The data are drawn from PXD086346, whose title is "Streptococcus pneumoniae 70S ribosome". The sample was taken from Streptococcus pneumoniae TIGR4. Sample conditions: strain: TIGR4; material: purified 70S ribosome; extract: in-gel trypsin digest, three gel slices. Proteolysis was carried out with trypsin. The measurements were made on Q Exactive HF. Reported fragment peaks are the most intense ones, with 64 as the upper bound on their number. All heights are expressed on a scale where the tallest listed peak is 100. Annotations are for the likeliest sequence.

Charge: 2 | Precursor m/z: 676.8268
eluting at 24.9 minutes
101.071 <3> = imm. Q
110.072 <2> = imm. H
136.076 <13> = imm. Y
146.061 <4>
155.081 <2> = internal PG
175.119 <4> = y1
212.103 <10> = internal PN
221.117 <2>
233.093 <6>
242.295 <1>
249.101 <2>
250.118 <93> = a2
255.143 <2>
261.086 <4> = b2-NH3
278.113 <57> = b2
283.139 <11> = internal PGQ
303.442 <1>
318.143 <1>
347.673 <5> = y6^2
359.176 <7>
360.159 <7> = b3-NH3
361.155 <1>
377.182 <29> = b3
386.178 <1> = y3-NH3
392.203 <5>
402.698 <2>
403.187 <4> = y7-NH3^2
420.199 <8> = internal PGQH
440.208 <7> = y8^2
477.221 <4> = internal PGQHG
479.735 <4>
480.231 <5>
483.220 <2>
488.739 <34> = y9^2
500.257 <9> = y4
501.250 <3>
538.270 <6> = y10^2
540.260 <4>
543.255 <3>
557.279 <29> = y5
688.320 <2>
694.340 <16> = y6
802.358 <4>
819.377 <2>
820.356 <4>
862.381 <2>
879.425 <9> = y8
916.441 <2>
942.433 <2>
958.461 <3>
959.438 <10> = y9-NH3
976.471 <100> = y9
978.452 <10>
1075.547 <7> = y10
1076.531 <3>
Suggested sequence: NYVPGQHGPNNR
How sure: 99%
Modifications: none
Molecular formula: C57H85N21O18
Calculated monoisotopic mass: 1351.6381 Da
Precursor error: +0.7 ppm
Cleavages seen: 7 of 11
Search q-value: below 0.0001
Protein match: Small ribosomal subunit protein uS4 (rpsD, P66565)
Neutral mass: 1351.639 Da
Residues the ladder does not order: N1-Y2, G5-Q6, P9-N11